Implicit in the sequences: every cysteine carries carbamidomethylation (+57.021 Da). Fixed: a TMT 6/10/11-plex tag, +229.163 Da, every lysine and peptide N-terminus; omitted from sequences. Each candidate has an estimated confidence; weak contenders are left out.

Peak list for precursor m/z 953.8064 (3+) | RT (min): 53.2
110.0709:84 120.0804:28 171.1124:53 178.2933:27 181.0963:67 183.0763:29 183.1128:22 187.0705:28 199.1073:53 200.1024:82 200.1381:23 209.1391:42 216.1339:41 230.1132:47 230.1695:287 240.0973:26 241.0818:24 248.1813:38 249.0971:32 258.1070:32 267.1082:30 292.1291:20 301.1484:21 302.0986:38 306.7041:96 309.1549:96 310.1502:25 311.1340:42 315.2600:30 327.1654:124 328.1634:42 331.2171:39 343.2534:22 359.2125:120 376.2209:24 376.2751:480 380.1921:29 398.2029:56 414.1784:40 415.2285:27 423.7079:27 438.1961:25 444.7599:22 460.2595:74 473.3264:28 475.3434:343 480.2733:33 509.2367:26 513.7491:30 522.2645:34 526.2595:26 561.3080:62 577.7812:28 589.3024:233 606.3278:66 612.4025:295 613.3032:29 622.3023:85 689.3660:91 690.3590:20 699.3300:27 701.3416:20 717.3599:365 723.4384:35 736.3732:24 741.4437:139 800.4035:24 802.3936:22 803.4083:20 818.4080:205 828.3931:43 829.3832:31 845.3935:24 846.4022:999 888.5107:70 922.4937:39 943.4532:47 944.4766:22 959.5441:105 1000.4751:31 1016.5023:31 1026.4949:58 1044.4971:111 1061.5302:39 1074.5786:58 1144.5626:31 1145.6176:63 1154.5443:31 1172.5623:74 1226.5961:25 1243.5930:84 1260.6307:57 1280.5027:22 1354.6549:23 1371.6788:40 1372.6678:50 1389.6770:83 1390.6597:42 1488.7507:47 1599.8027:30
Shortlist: {"ETEQEPTQAQVEDADAFEHVK": "secure, 99%"}
Mods: only the fixed ones; Theoretical neutral mass: 2858.3976 Da; Error: -0.1 ppm; Order not fixed by the main ion series: none
Identified fragments:
* 110.0709 = imm(H)
* 120.0804 = imm(F)
* 171.1124 = int PT-CO
* 181.0963 = int PT-H2O
* 187.0705 = int DA
* 199.1073 = int PT
* 200.1024 = int QA
* 230.1132 = int TQ
* 230.1695 = intact tag
* 240.0973 = int EQ-H2O
* 249.0971 = int EH-H2O
* 258.1070 = int EQ
* 267.1082 = int EH
* 301.1484 = int TQA
* 302.0986 = int DAD
* 306.7041 = y3 2+
* 309.1549 = int PTQ-H2O
* 327.1654 = int PTQ
* 328.1634 = int QAQ
* 331.2171 = a1
* 359.2125 = b1
* 376.2751 = y1
* 398.2029 = int PTQA
* 414.1784 = int FEH
* 444.7599 = y5 2+
* 460.2595 = b2
* 475.3434 = y2
* 480.2733 = y6 2+
* 526.2595 = int PTQAQ
* 561.3080 = a3
* 589.3024 = b3
* 612.4025 = y3
* 689.3660 = a4
* 717.3599 = b4
* 723.4384 = y4-H2O
* 736.3732 = y11-NH3 2+
* 741.4437 = y4
* 818.4080 = a5
* 828.3931 = b5-H2O
* 829.3832 = b5-NH3
* 846.4022 = b5
* 888.5107 = y5
* 943.4532 = b6
* 959.5441 = y6
* 1016.5023 = a7
* 1026.4949 = b7-H2O
* 1044.4971 = b7
* 1074.5786 = y7
* 1144.5626 = a8
* 1145.6176 = y8
* 1154.5443 = b8-H2O
* 1172.5623 = b8
* 1243.5930 = b9
* 1260.6307 = y9
* 1372.6678 = y10-NH3
* 1389.6770 = y10
* 1488.7507 = y11

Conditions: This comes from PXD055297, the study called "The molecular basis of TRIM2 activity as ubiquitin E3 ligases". Organisms in this study: Homo sapiens and Mus musculus. Sample conditions: method: TMT isobaric labelling, high pH reversed-phase fractionation, nanoLC-MS/MS DDA; fraction: fraction 3. Cleaved with trypsin. Ions fragmented via HCD.